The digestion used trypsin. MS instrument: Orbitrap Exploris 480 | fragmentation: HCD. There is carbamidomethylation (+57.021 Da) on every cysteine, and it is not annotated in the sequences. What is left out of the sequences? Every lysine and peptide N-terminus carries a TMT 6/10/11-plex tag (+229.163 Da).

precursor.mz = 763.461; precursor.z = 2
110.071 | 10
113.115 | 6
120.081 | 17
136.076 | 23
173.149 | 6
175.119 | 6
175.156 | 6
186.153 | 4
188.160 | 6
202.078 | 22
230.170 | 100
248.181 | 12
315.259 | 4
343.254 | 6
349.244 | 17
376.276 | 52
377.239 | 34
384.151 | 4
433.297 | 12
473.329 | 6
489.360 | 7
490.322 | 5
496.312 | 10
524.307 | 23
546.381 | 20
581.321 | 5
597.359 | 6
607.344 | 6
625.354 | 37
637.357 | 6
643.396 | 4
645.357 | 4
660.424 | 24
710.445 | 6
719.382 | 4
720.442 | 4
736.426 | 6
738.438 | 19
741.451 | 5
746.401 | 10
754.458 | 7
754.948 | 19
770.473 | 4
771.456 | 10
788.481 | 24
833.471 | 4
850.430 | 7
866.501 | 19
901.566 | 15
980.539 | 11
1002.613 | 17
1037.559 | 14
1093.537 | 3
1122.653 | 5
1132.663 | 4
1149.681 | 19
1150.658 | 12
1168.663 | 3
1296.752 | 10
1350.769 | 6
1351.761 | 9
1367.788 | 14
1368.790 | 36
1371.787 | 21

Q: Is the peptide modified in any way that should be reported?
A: Modifications to report: none.

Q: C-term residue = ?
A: It is lysine (K).

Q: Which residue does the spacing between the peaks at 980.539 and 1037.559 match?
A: Gap 57.020: glycine (G), residue mass 57.021.

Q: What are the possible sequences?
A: FFTIQNGIK
Conf.: confident

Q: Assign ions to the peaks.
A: 120.08 [imm(F)] | 230.17 [intact tag] | 349.24 [a1+] | 376.28 [y1+] | 377.24 [b1+] | 489.36 [y2+] | 496.31 [a2+] | 524.31 [b2+] | 546.38 [y3+] | 597.36 [a3+] | 607.34 [b3-H2O+] | 625.35 [b3+] | 643.40 [y4-NH3+] | 660.42 [y4+] | 710.45 [a4+] | 738.44 [b4+] | 754.46 [precursor-H2O++] | 754.95 [precursor-NH3++] | 771.46 [y5-NH3+] | 788.48 [y5+] | 866.50 [b5+] | 901.57 [y6+] | 980.54 [b6+] | 1002.61 [y7+] | 1037.56 [b7+] | 1132.66 [y8-NH3+] | 1149.68 [y8+]